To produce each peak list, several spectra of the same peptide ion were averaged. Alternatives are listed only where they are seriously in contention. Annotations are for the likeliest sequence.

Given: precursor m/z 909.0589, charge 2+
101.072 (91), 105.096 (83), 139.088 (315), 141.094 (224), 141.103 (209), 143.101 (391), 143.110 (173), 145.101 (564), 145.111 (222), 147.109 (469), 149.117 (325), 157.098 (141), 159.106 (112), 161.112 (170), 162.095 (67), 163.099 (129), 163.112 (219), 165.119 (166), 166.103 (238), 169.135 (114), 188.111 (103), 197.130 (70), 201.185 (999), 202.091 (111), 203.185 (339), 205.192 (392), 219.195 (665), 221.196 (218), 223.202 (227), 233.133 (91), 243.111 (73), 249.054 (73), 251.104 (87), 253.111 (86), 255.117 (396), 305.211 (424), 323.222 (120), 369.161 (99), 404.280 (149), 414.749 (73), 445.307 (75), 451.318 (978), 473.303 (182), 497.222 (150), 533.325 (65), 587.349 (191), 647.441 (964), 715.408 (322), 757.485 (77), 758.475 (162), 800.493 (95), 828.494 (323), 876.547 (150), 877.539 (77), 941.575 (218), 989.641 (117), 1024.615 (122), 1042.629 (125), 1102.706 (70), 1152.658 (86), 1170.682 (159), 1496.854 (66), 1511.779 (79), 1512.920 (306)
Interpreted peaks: 451.318 -> y1+ | 647.441 -> y3+ | 876.547 -> y5+ | 989.641 -> y6+ | 1102.706 -> y7+ | 473.303 -> b2+ | 587.349 -> b3+ | 715.408 -> b4+ | 828.494 -> b5+ | 941.575 -> b6+ | 1042.629 -> b7+ | 1170.682 -> b8+ | 757.485 -> y4-H2O+ | 758.475 -> y4-NH3+ | 1024.615 -> b7-H2O+ | 1152.658 -> b8-H2O+ | 445.307 -> a2+ | 800.493 -> a5+ | 101.072 -> Q immonium | 305.211 -> tag ion | 877.539 -> y5+ M+1
Peptide call: (itraq8)-PANQLLTQPVK(itraq8)
Reliability: secure
Other candidates: none
PTMs: an iTRAQ 8-plex tag on the N-terminus and an iTRAQ 8-plex tag on K11; Calculated monoisotopic mass: 1816.1032 Da; Matched intensity: 35%; Organism: Escherichia coli; Order taken from the database: P1-A2, P9-V10

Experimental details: Source organism: Escherichia coli. Fragment ions were generated by HCD.